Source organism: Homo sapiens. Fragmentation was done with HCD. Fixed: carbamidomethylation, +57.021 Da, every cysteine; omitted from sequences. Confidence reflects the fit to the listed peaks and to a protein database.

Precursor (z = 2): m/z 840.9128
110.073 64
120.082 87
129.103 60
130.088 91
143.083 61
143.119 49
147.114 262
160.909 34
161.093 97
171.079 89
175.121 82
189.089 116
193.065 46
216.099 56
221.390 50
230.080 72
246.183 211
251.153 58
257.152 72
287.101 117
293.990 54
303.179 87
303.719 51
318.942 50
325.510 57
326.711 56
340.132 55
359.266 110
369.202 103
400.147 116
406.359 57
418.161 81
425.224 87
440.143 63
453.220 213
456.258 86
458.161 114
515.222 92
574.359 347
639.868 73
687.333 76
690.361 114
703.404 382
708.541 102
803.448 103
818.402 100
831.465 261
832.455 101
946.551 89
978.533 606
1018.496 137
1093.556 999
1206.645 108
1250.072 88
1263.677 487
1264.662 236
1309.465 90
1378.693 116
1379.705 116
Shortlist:
- STNDGLDFQESQLVK, probability 0.99
PTMs: none; Precursor mass error: +6.4 ppm; Source protein: Sialidase-2 (NEU2, Q9Y3R4); Position in protein: 248-262; Species: Homo sapiens
Labelled peaks:
120.08 imm F
129.10 y1-H2O
130.09 y1-NH3
147.11 y1
161.09 a2
171.08 b2-H2O
189.09 b2
216.10 int. TN
230.08 int. ND
246.18 y2
287.10 int. NDG
359.27 y3
400.15 b4-H2O
418.16 b4
458.16 b5-NH3
574.36 y5
703.40 y6
831.47 y7
978.53 y8
1093.56 y9
1206.65 y10
1263.68 y11
1378.69 y12
1379.71 y12 isotope